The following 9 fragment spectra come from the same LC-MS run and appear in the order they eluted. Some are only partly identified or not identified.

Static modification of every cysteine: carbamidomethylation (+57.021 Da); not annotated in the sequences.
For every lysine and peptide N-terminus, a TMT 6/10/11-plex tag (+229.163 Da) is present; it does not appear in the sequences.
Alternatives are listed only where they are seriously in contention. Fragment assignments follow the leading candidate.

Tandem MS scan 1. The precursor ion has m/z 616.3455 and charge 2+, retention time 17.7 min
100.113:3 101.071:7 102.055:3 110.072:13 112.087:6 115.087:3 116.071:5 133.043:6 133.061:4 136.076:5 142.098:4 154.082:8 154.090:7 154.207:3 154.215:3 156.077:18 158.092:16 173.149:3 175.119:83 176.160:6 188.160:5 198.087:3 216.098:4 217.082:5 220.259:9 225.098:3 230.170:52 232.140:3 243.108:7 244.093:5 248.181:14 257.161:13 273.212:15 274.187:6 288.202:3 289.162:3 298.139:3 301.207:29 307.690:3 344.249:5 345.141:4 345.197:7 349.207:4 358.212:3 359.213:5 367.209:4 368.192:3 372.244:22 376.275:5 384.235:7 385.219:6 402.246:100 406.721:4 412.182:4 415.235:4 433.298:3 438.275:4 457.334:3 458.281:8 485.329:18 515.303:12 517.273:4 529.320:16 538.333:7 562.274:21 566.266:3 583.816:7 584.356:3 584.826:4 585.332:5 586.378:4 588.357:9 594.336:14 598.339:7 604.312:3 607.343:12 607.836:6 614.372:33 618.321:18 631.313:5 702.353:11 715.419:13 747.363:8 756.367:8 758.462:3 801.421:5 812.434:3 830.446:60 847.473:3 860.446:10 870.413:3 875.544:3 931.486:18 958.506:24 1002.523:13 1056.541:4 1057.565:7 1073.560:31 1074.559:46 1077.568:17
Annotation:
175.119	y1 +R
274.187	y2 +V
402.246	y3 +Q
517.273	y4 +D
618.321	y5 +T
747.363	y6 +E
860.446	y7 +L
931.486	y8 +A
301.207	b1 +A
372.244	b2 +A
485.329	b3 +L
614.372	b4 +E
715.419	b5 +T
830.446	b6 +D
958.506	b7 +Q
1057.565	b8 +V
158.092	y1-NH3
257.161	y2-NH3
384.235	y3-H2O
385.219	y3-NH3
812.434	b6-H2O
273.212	a1
344.249	a2
457.334	a3
586.378	a4
607.343	prec-H2O++
607.836	prec-NH3++
216.098	DQ-CO internal
217.082	TD internal
244.093	DQ internal
345.141	TDQ internal
101.071	imm Q
102.055	imm E
112.087	imm R-NH3
230.170	intact tag
Sequences that fit:
* AALETDQVR | very high, 99%
Monoisotopic mass: 1230.6771 Da | Precursor error: -0.5 ppm | Share of listed intensity explained: 58% | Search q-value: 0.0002 | Measured neutral mass: 1230.676 Da | Order taken from the database: none

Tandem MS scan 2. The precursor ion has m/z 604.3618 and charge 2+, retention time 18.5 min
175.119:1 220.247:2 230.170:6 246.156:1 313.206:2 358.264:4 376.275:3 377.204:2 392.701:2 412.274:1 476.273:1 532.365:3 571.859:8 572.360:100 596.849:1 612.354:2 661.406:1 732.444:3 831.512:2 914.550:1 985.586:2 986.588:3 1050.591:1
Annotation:
376.275	y1 +K
532.365	y3 +GV
661.406	y4 +E
732.444	y5 +A
831.512	y6 +V
377.204	b1 +M(+15.99)
476.273	b2 +V
358.264	y1-H2O
412.274	b2-CH4SO
612.354	b4-CH4SO
572.360	prec-CH4SO++
230.170	intact tag
Sequences that fit:
* M(+15.99)VAEGVK | high, 90%
Monoisotopic mass: 1206.7048 Da | Precursor error: +3.5 ppm | Share of listed intensity explained: 84% | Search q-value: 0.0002 | Measured neutral mass: 1206.709 Da | Order taken from the database: G5-V6

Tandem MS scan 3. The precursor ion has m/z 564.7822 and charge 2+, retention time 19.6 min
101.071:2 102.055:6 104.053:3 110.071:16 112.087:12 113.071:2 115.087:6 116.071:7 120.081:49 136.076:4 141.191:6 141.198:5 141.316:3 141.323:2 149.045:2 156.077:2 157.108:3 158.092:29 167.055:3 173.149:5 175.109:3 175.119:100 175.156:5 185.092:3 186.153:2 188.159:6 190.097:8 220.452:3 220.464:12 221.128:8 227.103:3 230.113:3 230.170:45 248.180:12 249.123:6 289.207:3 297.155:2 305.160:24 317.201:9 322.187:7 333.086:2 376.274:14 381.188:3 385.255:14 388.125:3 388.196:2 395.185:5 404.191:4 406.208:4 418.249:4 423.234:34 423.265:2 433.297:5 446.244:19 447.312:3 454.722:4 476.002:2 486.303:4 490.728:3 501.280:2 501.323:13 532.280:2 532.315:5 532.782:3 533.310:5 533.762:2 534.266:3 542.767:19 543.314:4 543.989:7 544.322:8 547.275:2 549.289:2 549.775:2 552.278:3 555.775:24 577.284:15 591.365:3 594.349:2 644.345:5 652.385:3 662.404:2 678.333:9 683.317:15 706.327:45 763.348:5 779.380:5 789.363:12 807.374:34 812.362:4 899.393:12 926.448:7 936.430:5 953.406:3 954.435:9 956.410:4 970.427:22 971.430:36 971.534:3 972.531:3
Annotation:
175.119	y1 +R
322.187	y2 +F
423.234	y3 +T
552.278	y4 +E
683.317	y5 +M
812.362	y6 +E
317.201	b1 +S
446.244	b2 +E
577.284	b3 +M
706.327	b4 +E
807.374	b5 +T
954.435	b6 +F
157.108	y1-H2O
158.092	y1-NH3
305.160	y2-NH3
406.208	y3-NH3
534.266	y4-H2O
789.363	b5-H2O
936.430	b6-H2O
289.207	a1
418.249	a2
549.289	a3
678.333	a4
779.380	a5
926.448	a6
555.775	prec-H2O++
221.128	TF-CO internal
249.123	TF internal
102.055	imm E
104.053	imm M
112.087	imm R-NH3
120.081	imm F
230.170	intact tag
Sequences that fit:
* SEMETFR | very high, 99%
Monoisotopic mass: 1127.5484 Da | Precursor error: +1.3 ppm | Share of listed intensity explained: 60% | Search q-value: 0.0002 | Measured neutral mass: 1127.550 Da | Order taken from the database: none

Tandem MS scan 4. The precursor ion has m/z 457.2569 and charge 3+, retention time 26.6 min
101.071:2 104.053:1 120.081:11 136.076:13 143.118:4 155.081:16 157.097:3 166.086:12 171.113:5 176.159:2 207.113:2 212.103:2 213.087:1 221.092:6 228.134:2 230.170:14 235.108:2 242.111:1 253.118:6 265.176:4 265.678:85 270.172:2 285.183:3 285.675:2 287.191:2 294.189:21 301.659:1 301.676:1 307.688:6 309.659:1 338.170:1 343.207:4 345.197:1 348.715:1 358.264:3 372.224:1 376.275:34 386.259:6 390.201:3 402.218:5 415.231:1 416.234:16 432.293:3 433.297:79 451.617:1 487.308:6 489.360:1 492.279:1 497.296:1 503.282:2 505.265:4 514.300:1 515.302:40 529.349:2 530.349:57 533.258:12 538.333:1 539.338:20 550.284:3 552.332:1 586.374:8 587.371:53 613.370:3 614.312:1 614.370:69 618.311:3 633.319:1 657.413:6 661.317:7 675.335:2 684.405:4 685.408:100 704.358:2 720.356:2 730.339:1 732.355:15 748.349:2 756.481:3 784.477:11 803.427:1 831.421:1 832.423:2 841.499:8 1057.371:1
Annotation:
376.275	y1 +K
539.338	y2 +Y
270.172	y2++
390.201	b1 +C
503.282	b2 +L
618.311	b3 +D
675.335	b4 +G
732.355	b5 +G
831.421	b6 +V
358.264	y1-H2O
704.358	a5
803.427	a6
136.076	imm Y
230.170	intact tag
832.423	b6 M+1
Sequences that fit:
* CLDGGVYK | high, 90%
Monoisotopic mass: 1368.7477 Da | Precursor error: +0.8 ppm | Share of listed intensity explained: 14% | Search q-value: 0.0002 | Measured neutral mass: 1368.749 Da | Order taken from the database: none
Probably co-isolated: GEVVAVGPGK [z=3] - b2 416.234, y2 433.297, b3 515.302, y3 530.349, y4 587.371, b4 614.370, b5 685.408, b6 784.477, b7 841.499

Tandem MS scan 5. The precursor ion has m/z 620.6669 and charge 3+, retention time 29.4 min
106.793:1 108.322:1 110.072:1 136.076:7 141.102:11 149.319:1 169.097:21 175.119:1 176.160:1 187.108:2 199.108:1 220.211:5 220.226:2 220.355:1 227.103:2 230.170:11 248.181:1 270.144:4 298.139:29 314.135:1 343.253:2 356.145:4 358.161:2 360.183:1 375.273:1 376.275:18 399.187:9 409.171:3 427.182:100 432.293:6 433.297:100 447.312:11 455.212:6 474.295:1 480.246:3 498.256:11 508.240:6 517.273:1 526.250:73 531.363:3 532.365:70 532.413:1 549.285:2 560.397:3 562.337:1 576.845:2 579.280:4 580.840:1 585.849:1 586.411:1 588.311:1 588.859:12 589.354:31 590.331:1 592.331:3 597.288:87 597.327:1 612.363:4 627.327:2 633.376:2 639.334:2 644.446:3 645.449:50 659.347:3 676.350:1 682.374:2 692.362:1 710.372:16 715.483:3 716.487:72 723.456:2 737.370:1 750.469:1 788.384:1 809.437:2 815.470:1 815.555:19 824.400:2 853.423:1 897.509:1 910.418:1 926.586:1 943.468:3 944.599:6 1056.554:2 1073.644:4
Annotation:
376.275	y1 +K
447.312	y2 +A
560.397	y3 +L
723.456	y4 +Y
682.374	b5-H2O
136.076	imm Y
230.170	intact tag
Sequences that fit:
* GGAERCYNYLAK | very low, 35%
* ASTTM(+15.99)SPSEYLAK | very low, 25%
Measured neutral mass: 1858.979 Da

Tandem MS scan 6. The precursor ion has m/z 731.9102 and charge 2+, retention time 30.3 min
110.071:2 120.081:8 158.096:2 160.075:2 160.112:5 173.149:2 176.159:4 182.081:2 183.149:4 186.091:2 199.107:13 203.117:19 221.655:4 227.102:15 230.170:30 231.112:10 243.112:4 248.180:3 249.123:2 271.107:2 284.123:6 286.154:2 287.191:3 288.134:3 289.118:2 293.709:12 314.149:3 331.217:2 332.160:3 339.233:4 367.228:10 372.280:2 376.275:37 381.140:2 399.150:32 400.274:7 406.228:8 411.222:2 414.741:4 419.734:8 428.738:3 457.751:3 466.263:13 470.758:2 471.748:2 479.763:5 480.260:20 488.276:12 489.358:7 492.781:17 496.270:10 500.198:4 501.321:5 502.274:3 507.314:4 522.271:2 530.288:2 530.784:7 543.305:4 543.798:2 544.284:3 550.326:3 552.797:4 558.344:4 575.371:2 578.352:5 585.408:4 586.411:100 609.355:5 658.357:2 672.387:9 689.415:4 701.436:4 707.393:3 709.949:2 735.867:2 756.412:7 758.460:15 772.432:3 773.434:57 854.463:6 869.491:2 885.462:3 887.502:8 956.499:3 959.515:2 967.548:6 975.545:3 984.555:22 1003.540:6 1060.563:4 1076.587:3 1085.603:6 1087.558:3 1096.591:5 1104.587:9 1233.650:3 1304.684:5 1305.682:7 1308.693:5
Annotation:
376.275	y1 +K
507.314	y2 +M
578.352	y3 +A
707.393	y4 +E
854.463	y5 +F
967.548	y6 +I
1096.591	y7 +E
367.228	b1 +H
496.270	b2 +E
609.355	b3 +I
885.462	b5 +FE
956.499	b6 +A
339.233	a1
110.071	imm H
120.081	imm F
230.170	intact tag
Sequences that fit:
* HEIFEAMK | very high, 99%
Monoisotopic mass: 1461.8056 Da | Precursor error: +0.2 ppm | Share of listed intensity explained: 18% | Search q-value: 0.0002 | Measured neutral mass: 1461.806 Da | Order taken from the database: none

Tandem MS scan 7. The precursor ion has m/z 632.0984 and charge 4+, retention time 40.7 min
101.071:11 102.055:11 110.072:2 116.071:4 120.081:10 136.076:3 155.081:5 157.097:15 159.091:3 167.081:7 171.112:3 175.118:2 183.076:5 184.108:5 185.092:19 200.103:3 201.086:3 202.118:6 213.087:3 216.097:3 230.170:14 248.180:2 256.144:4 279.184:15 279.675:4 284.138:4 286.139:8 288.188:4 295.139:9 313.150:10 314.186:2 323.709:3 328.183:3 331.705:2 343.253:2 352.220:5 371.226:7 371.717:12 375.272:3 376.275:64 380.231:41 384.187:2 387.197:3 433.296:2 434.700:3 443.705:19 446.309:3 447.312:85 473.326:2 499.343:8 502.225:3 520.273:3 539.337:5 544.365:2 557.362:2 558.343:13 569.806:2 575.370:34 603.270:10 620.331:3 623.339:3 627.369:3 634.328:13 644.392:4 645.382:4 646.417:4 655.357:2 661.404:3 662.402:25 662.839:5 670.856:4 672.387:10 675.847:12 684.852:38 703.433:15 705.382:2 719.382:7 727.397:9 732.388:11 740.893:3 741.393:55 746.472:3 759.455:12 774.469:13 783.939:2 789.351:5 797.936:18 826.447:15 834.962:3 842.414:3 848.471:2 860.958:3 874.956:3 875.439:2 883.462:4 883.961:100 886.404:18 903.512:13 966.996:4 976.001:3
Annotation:
376.275	y1 +K
447.312	y2 +A
575.370	y3 +Q
288.188	y3++
662.402	y4 +S
331.705	y4++
759.455	y5 +P
380.231	y5++
520.273	b6++
569.806	b7++ +V
634.328	b8++ +E
684.852	b9++ +T
741.393	b10++ +L
797.936	b11++ +L
826.447	b12++ +G
883.961	b13++ +D
976.001	b15++ +PS
557.362	y3-H2O
558.343	y3-NH3
279.675	y3-NH3++
644.392	y4-H2O
371.226	y5-H2O++
371.717	y5-NH3++
675.847	b9-H2O++
732.388	b10-H2O++
874.956	b13-H2O++
875.439	b13-NH3++
966.996	b15-H2O++
157.097	PS-CO internal
167.081	PS-H2O internal
171.112	LG internal
185.092	PS internal
200.103	QA internal
213.087	DP internal
216.097	SQ internal
286.139	LGD internal
295.139	PSQ-H2O internal
313.150	PSQ internal
384.187	PSQA internal
101.071	imm Q
102.055	imm E
136.076	imm Y
230.170	intact tag
Sequences that fit:
* YYRPTEVETLLGDPSQAK | very high, 99%
Monoisotopic mass: 2524.3579 Da | Precursor error: +2.6 ppm | Share of listed intensity explained: 71% | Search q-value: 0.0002 | Measured neutral mass: 2524.364 Da | Order taken from the database: Y1-E6

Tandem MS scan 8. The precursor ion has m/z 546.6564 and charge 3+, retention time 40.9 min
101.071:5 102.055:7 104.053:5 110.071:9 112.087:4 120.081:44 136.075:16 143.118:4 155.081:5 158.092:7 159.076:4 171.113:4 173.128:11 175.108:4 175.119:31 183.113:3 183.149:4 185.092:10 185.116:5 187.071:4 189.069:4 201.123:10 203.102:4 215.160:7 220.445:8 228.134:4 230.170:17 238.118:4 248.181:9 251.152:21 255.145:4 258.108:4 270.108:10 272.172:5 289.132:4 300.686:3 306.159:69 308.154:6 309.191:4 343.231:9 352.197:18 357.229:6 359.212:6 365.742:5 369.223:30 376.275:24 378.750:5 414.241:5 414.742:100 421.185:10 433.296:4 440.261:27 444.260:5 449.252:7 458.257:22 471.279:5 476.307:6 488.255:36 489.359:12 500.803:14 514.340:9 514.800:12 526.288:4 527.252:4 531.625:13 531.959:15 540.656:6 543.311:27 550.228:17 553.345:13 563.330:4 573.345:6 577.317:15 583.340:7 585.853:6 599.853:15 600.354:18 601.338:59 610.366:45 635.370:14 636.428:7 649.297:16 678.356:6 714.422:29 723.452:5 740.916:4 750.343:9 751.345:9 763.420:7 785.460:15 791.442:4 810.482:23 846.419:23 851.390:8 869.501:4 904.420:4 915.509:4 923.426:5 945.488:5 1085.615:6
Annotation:
175.119	y1 +R
272.172	y2 +P
369.223	y3 +P
185.116	y3++
440.261	y4 +A
553.345	y5 +L
610.366	y6 +G
723.452	y7 +L
810.482	y8 +S
251.152	b2++ +RD
300.686	b3++ +V
357.229	b4++ +L
414.742	b5++ +D
915.509	b6 +S
458.257	b6++
514.800	b7++ +L
1085.615	b8 +G
543.311	b8++
599.853	b9++ +L
635.370	b10++ +A
158.092	y1-NH3
255.145	y2-NH3
352.197	y3-NH3
583.340	b3-NH3
449.252	b6-H2O++
540.656	prec-H2O+++
112.087	imm R-NH3
230.170	intact tag
600.354	b9++ M+1
Sequences that fit:
* RDVLDSLGLAPPR | very high, 99%
Monoisotopic mass: 1636.9463 Da | Precursor error: +0.6 ppm | Share of listed intensity explained: 41% | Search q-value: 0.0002 | Measured neutral mass: 1636.947 Da | Order taken from the database: R1-D2
Probably co-isolated: EEILATTVEDMR [z=3] - y2 306.159, y3 421.185, b2 488.255, y4 550.228, b3 601.338, y5 649.297, b4 714.422, y6 750.343, b5 785.460, y7 851.390

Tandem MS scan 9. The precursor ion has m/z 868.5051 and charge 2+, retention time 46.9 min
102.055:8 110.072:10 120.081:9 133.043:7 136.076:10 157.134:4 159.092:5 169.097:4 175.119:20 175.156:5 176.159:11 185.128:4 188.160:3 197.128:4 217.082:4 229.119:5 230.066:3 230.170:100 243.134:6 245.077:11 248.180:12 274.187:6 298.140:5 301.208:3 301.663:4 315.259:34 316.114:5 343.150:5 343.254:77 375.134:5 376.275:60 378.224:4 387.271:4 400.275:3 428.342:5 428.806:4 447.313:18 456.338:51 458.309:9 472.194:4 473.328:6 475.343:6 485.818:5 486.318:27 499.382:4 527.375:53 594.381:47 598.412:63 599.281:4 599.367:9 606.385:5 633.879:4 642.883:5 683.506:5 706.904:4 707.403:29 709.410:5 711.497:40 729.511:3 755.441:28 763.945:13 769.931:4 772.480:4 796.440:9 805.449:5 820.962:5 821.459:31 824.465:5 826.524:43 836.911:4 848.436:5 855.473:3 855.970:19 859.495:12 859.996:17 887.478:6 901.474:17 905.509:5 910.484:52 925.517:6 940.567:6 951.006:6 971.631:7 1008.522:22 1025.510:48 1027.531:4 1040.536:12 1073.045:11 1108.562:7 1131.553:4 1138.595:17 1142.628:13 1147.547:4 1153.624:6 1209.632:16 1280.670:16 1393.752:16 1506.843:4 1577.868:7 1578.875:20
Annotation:
376.275	y1 +K
447.313	y2 +A
594.381	y3 +F
709.410	y4 +D
796.440	y5 +S
910.484	y6 +N
1025.510	y7 +D
1138.595	y8 +I
1209.632	y9 +A
1280.670	y10 +A
1393.752	y11 +L
343.254	b1 +I
456.338	b2 +L
527.375	b3 +A
598.412	b4 +A
711.497	b5 +I
826.524	b6 +D
940.567	b7 +N
1142.628	b9 +SD
315.259	a1
428.342	a2
499.382	a3
683.506	a5
859.495	prec-H2O++
859.996	prec-NH3++
157.134	LA-CO internal
185.128	LA internal
229.119	ID internal
120.081	imm F
230.170	intact tag
Sequences that fit:
* ILAAIDNSDFAK | very high, 99%
Monoisotopic mass: 1734.9922 Da | Precursor error: +2.0 ppm | Share of listed intensity explained: 60% | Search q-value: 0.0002 | Measured neutral mass: 1734.996 Da | Order taken from the database: none

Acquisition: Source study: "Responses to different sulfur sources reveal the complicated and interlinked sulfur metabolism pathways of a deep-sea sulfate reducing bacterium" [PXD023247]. Species: Oceanidesulfovibrio marinus. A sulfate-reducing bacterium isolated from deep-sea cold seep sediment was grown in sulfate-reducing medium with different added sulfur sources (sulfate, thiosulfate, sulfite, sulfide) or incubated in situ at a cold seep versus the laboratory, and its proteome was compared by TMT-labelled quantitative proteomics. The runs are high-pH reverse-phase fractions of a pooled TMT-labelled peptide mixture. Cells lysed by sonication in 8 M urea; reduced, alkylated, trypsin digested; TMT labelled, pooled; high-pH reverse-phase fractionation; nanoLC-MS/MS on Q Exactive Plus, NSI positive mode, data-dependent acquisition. Sample conditions: run type: fraction series; strain: CS1; material: cells. Enzyme: trypsin. Spectra were acquired by HCD fragmentation; the instrument was Q Exactive Plus.